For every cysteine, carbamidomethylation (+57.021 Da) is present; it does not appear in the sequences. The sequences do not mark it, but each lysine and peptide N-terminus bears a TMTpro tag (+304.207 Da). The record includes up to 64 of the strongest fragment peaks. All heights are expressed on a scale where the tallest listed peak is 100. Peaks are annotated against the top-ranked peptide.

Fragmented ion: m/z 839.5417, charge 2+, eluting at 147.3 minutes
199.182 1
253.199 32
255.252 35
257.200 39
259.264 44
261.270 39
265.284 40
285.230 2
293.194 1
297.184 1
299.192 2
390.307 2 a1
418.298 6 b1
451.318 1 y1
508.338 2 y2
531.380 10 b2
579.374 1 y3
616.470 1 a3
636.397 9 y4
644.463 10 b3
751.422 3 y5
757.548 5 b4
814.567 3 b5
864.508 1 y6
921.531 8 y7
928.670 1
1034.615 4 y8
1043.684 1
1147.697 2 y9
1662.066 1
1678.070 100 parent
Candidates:
1. ILILGLDGAGK, probability 0.99
Theoretical neutral mass: 1677.0686 Da
Mass error: +0.2 ppm
Intensity explained: 41%
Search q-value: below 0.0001
Observed mass: 1677.069 Da
Residues whose order the peaks leave open: none

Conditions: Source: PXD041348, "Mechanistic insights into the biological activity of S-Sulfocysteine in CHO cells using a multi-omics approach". Taxonomy: Cricetulus griseus. Experimental condition: run type: fraction series; strain: CHO-K1 GS; material: cells; extract: tryptic peptides, high pH reversed-phase fraction; fraction: fraction 4. Peptides were generated by digestion with trypsin. MS instrument: timsTOF Pro.